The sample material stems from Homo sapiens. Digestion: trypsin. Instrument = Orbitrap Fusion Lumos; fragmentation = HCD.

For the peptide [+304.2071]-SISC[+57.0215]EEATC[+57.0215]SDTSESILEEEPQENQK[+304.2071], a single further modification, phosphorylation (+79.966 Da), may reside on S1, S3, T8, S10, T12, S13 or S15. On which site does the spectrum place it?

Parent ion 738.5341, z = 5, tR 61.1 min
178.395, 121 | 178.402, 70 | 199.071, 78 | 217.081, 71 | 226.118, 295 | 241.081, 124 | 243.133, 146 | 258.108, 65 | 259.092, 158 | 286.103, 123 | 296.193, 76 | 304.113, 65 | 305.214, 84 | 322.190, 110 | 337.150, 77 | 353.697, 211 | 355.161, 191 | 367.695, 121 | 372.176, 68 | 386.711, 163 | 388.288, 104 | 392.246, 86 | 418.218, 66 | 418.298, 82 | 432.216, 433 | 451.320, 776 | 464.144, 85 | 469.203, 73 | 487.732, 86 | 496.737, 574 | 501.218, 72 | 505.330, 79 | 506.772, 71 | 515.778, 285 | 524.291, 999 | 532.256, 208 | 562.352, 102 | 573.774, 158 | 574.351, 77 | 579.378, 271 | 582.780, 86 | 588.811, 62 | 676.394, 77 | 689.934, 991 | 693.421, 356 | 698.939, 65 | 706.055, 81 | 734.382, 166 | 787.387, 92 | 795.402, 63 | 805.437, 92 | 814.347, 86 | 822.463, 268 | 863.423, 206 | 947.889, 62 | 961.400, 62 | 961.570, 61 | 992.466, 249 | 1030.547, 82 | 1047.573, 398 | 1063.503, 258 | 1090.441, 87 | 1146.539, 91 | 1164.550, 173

The ion evidence from b1 at 392.246 and b2 at 505.330 matches a modified S3 and not a modification on S1. ion(s): b5 at 961.400 and b6 at 1090.441 | fits: S3 | does not fit: T8. A fit to b5 at 961.400 and b6 at 1090.441 is obtained with S3 and not with S10. Site assignment: S3 ([+304.2071]-SIS[+79.9663]C[+57.0215]EEATC[+57.0215]SDTSESILEEEPQENQK[+304.2071]).

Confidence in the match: 98%
Fragment annotation: y6 2+ at 524.291, y1 at 451.320, y6 at 1047.573, y3 at 693.421, internal PQ at 226.118, y6-NH3 2+ at 515.778, y2 at 579.378, y4 at 822.463, b7-H3PO4 at 1063.503, b6-H3PO4 at 992.466, b5-H3PO4 at 863.423, internal EPQ at 355.161, b8-H3PO4 at 1164.550, b4-H3PO4 at 734.382, internal EE at 259.092, internal LE at 243.133, internal EE-H2O at 241.081, internal SDT-H2O at 286.103, y2-NH3 at 562.352, y4-NH3 at 805.437, b6 at 1090.441, b1 at 392.246, b4-H2O at 814.347, internal TC[+57.0215]SD at 464.144, tag ion at 305.214, y6-NH3 at 1030.547, b2 at 505.330, internal DT-H2O at 199.071, b3-H3PO4 at 574.351, internal EPQ-H2O at 337.150, y3-NH3 at 676.394, internal PQEN at 469.203, internal LEEE at 501.218, internal DT at 217.081, internal LEE at 372.176, internal QE at 258.108, internal SDT at 304.113, y7 2+ at 588.811, b5 at 961.400